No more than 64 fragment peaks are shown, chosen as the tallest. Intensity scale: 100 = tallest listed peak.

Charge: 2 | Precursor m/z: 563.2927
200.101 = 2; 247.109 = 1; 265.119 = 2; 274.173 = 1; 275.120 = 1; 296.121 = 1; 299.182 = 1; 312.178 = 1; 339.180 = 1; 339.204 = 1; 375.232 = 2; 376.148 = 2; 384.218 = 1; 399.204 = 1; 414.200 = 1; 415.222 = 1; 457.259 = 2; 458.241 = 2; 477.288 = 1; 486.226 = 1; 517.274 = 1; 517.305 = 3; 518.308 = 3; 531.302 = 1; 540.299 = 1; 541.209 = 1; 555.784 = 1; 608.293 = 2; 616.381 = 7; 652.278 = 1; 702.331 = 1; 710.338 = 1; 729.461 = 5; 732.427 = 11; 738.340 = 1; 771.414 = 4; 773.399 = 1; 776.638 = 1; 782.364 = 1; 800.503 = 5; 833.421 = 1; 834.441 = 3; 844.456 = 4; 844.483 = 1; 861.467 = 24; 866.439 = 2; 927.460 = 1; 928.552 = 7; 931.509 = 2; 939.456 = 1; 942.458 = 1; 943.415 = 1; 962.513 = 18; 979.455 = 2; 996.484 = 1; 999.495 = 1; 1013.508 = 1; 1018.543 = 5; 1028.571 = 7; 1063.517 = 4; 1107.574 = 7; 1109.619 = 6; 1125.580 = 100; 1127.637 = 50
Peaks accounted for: 247.109: b2-18; 265.119: b2; 376.148: b3-18; 608.293: b4; 732.427: y5; 861.467: y6; 962.513: y7; 1125.580: precursor
Ranking:
1. YTEK(hib)ETLR (strong, 90%)
Elemental formula: C49H80N12O18
Monoisotopic mass: 1124.5714 Da
Precursor mass error: -0.4 ppm
Protein: Probable E3 ubiquitin-protein ligase HERC4 (Herc4, Q6PAV2)
Protein positions: 1034-1041
Species: Mus musculus
Residues whose order the peaks leave open: E5-R8

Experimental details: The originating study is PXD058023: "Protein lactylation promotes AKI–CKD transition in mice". The sample material stems from Mus musculus. The sample: material: kidney. Protease used: trypsin. Instrument | timsTOF Pro. Multiply charged fragments may be listed at their singly charged m/z, since the data were charge-deconvoluted.